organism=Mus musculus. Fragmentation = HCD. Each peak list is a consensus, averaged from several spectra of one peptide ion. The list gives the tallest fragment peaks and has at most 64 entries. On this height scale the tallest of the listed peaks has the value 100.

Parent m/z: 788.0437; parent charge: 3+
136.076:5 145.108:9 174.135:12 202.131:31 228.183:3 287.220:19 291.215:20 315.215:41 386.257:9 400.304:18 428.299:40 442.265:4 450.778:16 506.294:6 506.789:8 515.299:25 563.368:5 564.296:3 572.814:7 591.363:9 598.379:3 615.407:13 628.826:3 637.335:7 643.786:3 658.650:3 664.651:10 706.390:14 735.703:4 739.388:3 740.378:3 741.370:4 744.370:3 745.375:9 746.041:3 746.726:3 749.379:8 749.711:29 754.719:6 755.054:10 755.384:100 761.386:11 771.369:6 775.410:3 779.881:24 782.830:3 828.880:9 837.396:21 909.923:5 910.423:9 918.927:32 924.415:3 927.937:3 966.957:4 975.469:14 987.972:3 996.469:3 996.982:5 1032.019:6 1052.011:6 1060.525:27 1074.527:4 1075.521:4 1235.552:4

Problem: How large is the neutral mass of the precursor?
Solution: It comes to 2361.109 Da, via (m/z − 1.00728) × 3.

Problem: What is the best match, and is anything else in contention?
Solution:
1) (+144.10)-GLLYDS(+79.97)SEEDEERPARK(+144.10), good
2) (+144.10)-GLLYDSS(+79.97)EEDEERPARK(+144.10), speculative

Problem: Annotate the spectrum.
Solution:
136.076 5 imm(Y)
145.108 9 cleaved tag
174.135 12 a1
202.131 31 b1
228.183 3 ?
287.220 19 a2
291.215 20 y1
315.215 41 b2
386.257 9 y5^2+
400.304 18 a3
428.299 40 b3
442.265 4 y6-17^2+
450.778 16 y6^2+
506.294 6 y7-18^2+
506.789 8 y7-17^2+
515.299 25 y7^2+
563.368 5 a4
564.296 3 y8-17^2+
572.814 7 y8^2+
591.363 9 b4
598.379 3 y4-17
615.407 13 y4
628.826 3 y9-17^2+
637.335 7 y9^2+
643.786 3 ?
658.650 3 ?
664.651 10 ?
706.390 14 b5
735.703 4 ?
739.388 3 ?
740.378 3 ?
741.370 4 ?
744.370 3 ?
745.375 9 y11^2+
746.041 3 ?
746.726 3 ?
749.379 8 ?
749.711 29 ?
754.719 6 ?
755.054 10 ?
755.384 100 p-98^3+
761.386 11 ?
771.369 6 ?
775.410 3 b6-98
779.881 24 y12-98^2+
782.830 3 ?
828.880 9 ?
837.396 21 y13-98^2+
909.923 5 ?
910.423 9 ?
918.927 32 y14-98^2+
924.415 3 ?
927.937 3 ?
966.957 4 ?
975.469 14 y15-98^2+
987.972 3 ?
996.469 3 ?
996.982 5 ?
1032.019 6 y16-98^2+
1052.011 6 ?
1060.525 27 ?
1074.527 4 ?
1075.521 4 ?
1235.552 4 b10-98

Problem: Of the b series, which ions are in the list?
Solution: b1, b2, b3, b4 and b5.

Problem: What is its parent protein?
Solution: DNA replication licensing factor MCM2 (Mcm2, P97310), residues 134 to 150.

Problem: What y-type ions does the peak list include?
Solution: y1, y4, y5, y6, y7, y8, y9 and y11.

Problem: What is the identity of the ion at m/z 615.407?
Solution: mz=615.407; ion=y4; description=the last 4 residues (PARK), charge 1+